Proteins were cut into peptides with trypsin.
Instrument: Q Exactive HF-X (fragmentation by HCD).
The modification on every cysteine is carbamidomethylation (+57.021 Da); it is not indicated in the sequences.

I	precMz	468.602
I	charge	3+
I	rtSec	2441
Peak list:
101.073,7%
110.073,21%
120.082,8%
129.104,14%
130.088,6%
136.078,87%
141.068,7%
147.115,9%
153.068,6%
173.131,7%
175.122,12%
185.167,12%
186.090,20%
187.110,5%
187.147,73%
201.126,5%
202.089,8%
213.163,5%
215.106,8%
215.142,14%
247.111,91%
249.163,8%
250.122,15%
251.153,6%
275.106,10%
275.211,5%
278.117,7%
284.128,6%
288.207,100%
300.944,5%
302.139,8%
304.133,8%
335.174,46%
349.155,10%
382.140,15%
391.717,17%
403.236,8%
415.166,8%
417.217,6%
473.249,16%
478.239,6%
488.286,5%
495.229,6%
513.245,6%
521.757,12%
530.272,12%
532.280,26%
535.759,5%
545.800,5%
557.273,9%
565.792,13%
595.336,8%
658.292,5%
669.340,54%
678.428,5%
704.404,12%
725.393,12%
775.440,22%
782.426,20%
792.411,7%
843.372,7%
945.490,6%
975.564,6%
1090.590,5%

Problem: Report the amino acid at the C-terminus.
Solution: K, lysine.

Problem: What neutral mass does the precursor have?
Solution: In daltons, 1402.784, from (m/z − 1.00728) × 3.

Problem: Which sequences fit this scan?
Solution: TIVDSLASDNIKK [99%]

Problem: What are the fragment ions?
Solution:
* 147.115 = y1+
* 275.211 = y2+
* 704.404 = y6+
* 775.440 = y7+
* 975.564 = y9+
* 488.286 = y9++
* 1090.590 = y10+
* 545.800 = y10++
* 595.336 = y11++
* 215.142 = b2+
* 129.104 = y1-H2O+
* 130.088 = y1-NH3+
* 187.147 = a2+

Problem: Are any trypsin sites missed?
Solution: 1, on the C-terminal side of K12.

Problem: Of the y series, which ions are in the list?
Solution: y1, y2, y6, y7, y9, y10 and y11.

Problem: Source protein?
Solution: Homoserine dehydrogenase (hdhCP, Q939K9, Carnobacterium maltaromaticum), residues 142 to 154; number of other genes with the same peptide: 1.